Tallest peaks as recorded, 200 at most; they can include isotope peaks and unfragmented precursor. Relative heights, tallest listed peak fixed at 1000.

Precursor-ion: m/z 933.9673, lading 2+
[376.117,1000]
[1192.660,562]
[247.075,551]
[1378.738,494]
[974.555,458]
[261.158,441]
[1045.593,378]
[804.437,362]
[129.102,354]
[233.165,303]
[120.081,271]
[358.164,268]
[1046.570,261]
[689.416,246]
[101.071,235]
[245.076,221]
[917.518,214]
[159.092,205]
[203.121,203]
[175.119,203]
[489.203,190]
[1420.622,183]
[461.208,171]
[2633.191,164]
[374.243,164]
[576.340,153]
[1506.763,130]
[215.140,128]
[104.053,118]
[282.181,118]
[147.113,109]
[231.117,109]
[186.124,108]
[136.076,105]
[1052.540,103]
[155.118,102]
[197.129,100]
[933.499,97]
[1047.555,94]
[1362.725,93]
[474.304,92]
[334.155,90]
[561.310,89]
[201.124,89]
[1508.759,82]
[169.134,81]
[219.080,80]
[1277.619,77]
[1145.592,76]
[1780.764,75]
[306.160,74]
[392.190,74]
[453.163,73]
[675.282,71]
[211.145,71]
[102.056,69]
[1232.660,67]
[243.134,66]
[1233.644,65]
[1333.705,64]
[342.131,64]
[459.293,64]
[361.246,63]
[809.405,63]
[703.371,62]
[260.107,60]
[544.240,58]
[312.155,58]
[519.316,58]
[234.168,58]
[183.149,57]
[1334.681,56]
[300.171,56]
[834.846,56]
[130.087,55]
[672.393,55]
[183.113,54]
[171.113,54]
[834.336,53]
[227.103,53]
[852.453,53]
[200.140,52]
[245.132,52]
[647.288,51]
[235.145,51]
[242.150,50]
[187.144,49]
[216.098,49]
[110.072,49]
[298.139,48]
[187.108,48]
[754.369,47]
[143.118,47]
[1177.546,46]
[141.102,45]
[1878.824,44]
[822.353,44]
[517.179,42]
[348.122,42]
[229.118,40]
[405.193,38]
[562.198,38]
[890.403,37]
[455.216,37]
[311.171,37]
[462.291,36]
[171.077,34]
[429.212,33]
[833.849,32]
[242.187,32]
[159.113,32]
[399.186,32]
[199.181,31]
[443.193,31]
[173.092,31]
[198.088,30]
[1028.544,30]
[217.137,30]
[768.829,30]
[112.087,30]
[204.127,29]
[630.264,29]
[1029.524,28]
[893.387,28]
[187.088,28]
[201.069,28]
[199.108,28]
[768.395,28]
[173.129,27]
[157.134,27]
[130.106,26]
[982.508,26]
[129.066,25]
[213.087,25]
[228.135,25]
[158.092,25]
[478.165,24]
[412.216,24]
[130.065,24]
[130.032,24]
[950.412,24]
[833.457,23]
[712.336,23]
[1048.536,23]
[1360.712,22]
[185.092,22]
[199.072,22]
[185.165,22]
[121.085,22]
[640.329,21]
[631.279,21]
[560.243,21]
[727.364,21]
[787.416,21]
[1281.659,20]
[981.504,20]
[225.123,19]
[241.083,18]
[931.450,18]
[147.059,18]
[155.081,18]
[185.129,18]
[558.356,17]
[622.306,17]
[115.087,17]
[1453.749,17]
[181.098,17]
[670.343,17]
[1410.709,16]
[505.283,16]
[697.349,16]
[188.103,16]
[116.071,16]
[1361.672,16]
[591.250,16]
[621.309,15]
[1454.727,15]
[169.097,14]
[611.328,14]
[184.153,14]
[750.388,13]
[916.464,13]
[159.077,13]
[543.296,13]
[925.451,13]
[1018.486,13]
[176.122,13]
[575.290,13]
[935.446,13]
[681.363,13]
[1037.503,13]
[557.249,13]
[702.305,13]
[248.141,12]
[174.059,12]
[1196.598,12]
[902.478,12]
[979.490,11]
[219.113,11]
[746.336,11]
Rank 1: MDEIWFAGIDLGGTTIK
Confidence: almost certain
Molecular formula: C85H131N19O26S
Bonds covered: 13 of 16
Species: Bacillus subtilis
Measured neutral mass: 1865.920 Da
Fragment annotation: 101.071 = internal AG-CO, 102.056 = immonium E, 104.053 = immonium M, 120.081 = immonium F, 121.085 = immonium F 13C, 129.066 = internal AG, 129.102 = y(1)-H2O, 130.087 = y(1)-NH3, 143.118 = internal GI-CO, 147.113 = y(1), 159.077 = internal GT, 159.092 = immonium W, 171.113 = internal GI, 187.144 = internal TI-CO, 197.129 = internal TI-H2O, 198.088 = internal GGT-H2O, 201.124 = internal ID-CO, 215.140 = internal TI, 216.098 = internal GGT, 219.080 = a(2), 219.113 = internal FA, 225.123 = internal EI-H2O, 228.135 = internal LGG, 229.118 = internal ID, 242.150 = internal AGI, 242.187 = y(2)-H2O, 243.134 = internal EI, 245.076 = internal DE, 247.075 = b(2), 300.171 = internal IW, 306.160 = internal WF-CO, 334.155 = internal WF, 348.122 = a(3), 358.164 = internal DEI, 361.246 = y(3), 376.117 = b(3), 405.193 = internal WFA, 429.212 = internal EIW, 461.208 = a(4), 462.291 = y(4), 489.203 = b(4), 519.316 = y(5), 544.240 = internal DEIW, 576.340 = y(6), 647.288 = a(5), 672.393 = y(7)-NH3, 675.282 = b(5), 681.363 = y(13)-NH3 2+, 689.416 = y(7), 787.416 = y(8)-NH3, 822.353 = b(6), 893.387 = b(7), 925.451 = p-NH3 2+, 950.412 = b(8), 974.555 = y(10), 1045.593 = y(11), 1192.660 = y(12), 1378.738 = y(13)

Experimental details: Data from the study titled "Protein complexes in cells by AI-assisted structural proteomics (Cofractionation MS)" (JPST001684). Species of origin: Bacillus subtilis subsp. subtilis str. 168. Sample details: strain: 168. Digestion was done with trypsin. Instrument | Q Exactive.